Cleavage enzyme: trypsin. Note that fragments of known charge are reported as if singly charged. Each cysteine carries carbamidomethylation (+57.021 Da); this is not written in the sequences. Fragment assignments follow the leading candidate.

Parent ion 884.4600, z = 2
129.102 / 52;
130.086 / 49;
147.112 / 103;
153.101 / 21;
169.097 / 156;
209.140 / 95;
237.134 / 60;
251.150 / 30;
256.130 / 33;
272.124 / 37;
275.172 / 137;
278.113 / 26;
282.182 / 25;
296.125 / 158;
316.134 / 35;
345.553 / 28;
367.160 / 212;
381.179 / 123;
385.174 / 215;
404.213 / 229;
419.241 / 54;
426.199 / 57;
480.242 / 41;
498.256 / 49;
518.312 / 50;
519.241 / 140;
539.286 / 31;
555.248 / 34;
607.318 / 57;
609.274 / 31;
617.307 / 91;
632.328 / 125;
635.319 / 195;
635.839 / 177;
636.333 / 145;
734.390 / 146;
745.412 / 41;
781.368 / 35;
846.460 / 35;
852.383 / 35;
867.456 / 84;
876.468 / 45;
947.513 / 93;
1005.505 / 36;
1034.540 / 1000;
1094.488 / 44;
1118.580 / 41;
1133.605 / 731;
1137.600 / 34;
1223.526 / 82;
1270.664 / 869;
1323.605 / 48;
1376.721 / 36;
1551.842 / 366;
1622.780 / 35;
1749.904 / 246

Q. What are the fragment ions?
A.
147.112 → y1 +K
275.172 → y3 +GA
404.213 → y4 +E
519.241 → y5 +D
632.328 → y6 +L
745.412 → y7 +L
846.460 → y8 +T
947.513 → y9 +T
1034.540 → y10 +S
1133.605 → y11 +V
1270.664 → y12 +H
635.839 → y12^2
1551.842 → y15 +PAI
385.174 → b4
498.256 → b5 +I
635.319 → b6 +H
734.390 → b7 +V
129.102 → y1-H2O
130.086 → y1-NH3
296.125 → b3-H2O
367.160 → b4-H2O
480.242 → b5-H2O
617.307 → b6-H2O
1005.505 → b10-H2O
1118.580 → b11-H2O
607.318 → a6
169.097 → PA internal
209.140 → HV-CO internal
237.134 → HV internal
251.150 → IH internal
256.130 → SPA internal
282.182 → PAI internal
419.241 → PAIH internal
518.312 → PAIHV internal

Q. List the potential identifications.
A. ESPAIHVSTTLLDEGAK 0.99

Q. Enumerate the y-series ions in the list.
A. y1, y3, y4, y5, y6, y7, y8, y9, y10, y11, y12 and y15.